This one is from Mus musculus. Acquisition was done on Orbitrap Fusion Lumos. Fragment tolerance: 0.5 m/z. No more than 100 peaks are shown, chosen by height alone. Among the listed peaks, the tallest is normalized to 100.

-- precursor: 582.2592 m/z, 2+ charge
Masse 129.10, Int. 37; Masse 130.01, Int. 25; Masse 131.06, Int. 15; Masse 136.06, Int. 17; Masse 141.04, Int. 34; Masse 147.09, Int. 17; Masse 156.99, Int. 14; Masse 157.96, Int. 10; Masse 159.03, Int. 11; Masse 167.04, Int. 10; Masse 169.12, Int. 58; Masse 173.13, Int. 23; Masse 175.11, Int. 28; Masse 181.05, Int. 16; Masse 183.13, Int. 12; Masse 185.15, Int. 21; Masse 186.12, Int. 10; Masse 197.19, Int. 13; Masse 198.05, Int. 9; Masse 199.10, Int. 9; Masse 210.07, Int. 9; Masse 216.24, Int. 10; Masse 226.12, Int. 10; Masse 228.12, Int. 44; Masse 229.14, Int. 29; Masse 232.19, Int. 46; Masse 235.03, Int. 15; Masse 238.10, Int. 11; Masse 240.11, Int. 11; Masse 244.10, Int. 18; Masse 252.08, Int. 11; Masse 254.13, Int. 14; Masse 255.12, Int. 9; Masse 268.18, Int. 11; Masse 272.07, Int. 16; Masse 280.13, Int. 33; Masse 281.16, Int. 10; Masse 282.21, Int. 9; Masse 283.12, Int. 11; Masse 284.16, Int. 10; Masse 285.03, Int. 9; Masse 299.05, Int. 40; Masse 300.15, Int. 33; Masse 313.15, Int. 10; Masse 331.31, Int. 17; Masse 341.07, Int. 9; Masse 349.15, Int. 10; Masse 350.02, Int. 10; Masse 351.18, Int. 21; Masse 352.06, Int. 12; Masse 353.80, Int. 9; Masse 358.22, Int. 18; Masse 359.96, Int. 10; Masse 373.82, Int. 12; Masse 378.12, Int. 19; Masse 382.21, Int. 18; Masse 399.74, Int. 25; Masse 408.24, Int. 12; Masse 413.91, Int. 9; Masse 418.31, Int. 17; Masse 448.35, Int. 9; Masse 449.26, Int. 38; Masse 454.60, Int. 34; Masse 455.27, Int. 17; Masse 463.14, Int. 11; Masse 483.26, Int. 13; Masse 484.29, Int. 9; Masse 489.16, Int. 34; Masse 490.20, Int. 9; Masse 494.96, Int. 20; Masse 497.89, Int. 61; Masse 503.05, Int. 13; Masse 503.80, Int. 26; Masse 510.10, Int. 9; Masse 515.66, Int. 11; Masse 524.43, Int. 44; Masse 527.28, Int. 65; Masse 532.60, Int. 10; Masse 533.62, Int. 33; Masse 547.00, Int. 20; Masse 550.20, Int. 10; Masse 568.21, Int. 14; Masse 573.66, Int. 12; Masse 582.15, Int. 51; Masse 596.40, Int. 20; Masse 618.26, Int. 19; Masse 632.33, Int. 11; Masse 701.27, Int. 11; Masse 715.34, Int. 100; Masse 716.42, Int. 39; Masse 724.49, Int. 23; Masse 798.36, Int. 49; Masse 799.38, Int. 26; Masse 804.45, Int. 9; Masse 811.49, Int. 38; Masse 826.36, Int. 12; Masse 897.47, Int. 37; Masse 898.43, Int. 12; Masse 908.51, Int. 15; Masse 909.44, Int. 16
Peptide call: APVT(+79.97)PEGAEGR
Est. probability: 0.99
Elemental formula: C45H75N14O20P; Precursor error: +1.6 ppm; Share of listed intensity explained: 31%; Taxon: Mus musculus; Neutral mass: 1162.504 Da; Order not fixed by the main ion series: A1-P2, G7-E9
What each peak is: a2 (141.04) | b2 (169.12) | y1 (175.11) | y2 (232.19) | a3 (240.11) | b3 (268.18) | b4-H3PO4 (351.18) | b5-H3PO4 (448.35) | y5 (489.16) | y5 M+1 (490.20) | y10-H3PO4 2+ (497.89) | precursor-H3PO4 2+ (533.62) | y6 (618.26) | y7 (715.34) | y7 M+1 (716.42) | y8-H3PO4 (798.36) | y8-H3PO4 M+1 (799.38) | y9-H3PO4 (897.47) | y9-H3PO4 M+1 (898.43)